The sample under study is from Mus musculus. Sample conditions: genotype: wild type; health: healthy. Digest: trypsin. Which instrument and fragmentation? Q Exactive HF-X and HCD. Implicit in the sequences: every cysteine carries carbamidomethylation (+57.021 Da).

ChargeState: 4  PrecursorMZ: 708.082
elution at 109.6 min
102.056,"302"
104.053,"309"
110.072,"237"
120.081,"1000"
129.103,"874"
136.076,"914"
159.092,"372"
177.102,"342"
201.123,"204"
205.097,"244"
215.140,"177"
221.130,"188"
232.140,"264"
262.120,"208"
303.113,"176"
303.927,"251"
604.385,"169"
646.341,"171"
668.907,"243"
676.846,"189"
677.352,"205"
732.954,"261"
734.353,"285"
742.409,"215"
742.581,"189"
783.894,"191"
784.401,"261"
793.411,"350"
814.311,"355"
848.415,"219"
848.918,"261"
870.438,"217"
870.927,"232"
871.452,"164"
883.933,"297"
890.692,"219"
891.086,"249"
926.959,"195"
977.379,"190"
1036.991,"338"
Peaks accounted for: 102.056 (imm. E), 110.072 (imm. H), 120.081 (imm. F), 129.103 (y1-H2O), 136.076 (imm. Y), 646.341 (y5), 793.411 (y6), 814.311 (b8), 870.438 (y14^2), 926.959 (y15^2), 977.379 (b9)
Possible peptides:
1. HFDADGNGYIEGKELENFFQELEK (prob. 60%)
2. other (prob. 40%)